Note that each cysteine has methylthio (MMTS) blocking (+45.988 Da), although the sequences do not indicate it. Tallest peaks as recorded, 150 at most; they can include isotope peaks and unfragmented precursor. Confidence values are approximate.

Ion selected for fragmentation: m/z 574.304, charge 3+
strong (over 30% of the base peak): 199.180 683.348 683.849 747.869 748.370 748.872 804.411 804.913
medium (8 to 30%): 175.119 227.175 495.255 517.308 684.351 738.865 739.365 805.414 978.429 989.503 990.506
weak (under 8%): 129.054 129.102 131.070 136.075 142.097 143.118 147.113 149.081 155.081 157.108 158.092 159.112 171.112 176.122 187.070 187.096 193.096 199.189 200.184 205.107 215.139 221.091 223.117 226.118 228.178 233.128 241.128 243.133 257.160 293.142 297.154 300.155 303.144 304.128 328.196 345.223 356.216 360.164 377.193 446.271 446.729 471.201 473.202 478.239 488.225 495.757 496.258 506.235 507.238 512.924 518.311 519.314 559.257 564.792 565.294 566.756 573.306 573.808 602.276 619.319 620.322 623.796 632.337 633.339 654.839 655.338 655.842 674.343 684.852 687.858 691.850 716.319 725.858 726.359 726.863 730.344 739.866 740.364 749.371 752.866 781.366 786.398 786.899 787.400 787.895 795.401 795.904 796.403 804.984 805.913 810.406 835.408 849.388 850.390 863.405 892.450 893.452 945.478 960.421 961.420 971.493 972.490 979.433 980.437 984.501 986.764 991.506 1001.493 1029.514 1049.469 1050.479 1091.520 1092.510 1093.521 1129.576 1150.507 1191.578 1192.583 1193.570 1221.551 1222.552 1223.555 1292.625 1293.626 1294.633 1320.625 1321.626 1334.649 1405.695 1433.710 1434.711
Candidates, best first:
  ILEGYRPPYDATAVR [0.99]
PTMs: none; Chemical formula: C78H121N21O23; Calculated monoisotopic mass: 1719.8944 Da; Explained intensity: 85%; Source protein: Glutamyl-tRNA(Gln) amidotransferase subunit A, chloroplastic/mitochondrial (GATA, A0A176WIP2); Protein positions: 147-161; Residues whose order the peaks leave open: Y5-R6, A13-V14
Fragment assignments:
747.869: y13^2
748.370: y13^2 M+1
199.180: a2
683.348: y12^2
804.411: y14^2
683.849: y12^2 M+1
804.913: y14^2 M+1
748.872: y13^2 M+2
989.503: y9
517.308: y5
805.414: y14^2 M+2
227.175: b2
175.119: y1
684.351: y12^2 M+2
990.506: y9 M+1
495.255: y9^2
739.365: y13-H2O^2 M+1
738.865: y13-H2O^2
506.235: internal EGYR
136.075: immonium Y
215.139: internal LE-CO
518.311: y5 M+1
892.450: y8
739.866: y13-H2O^2 M+2
200.184: a2 M+1
495.757: y9^2 M+1
749.371: y13^2 M+3
991.506: y9 M+2
377.193: internal GYR
654.839: y11^2
243.133: internal LE
257.160: y2-NH3
632.337: y6
805.913: y14^2 M+3
564.792: y10-NH3^2
158.092: y1-NH3
507.238: internal EGYR M+1
228.178: b2 M+1
795.401: y7
193.096: internal GY-CO
684.852: y12^2 M+3
473.202: internal PPYD
655.338: y11^2 M+1
893.452: y8 M+1
171.112: internal AV
328.196: y3-NH3
446.271: y4
446.729: y8^2
300.155: internal LEG
565.294: y10-NH3^2 M+1
176.122: y1 M+1
655.842: y11^2 M+2
143.118: internal AV-CO
221.091: internal GY
345.223: y3
740.364: y13-H2O^2 M+3
971.493: y9-H2O
674.343: y12-H2O^2
157.108: y1-H2O
496.258: y9^2 M+2
356.216: b3
633.339: y6 M+1
796.403: y7 M+1
519.314: y5 M+2
187.070: internal EG

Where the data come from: The origin of the sample is Marchantia polymorpha. Protease used: trypsin. Data were collected with HCD fragmentation on Orbitrap Exploris 480.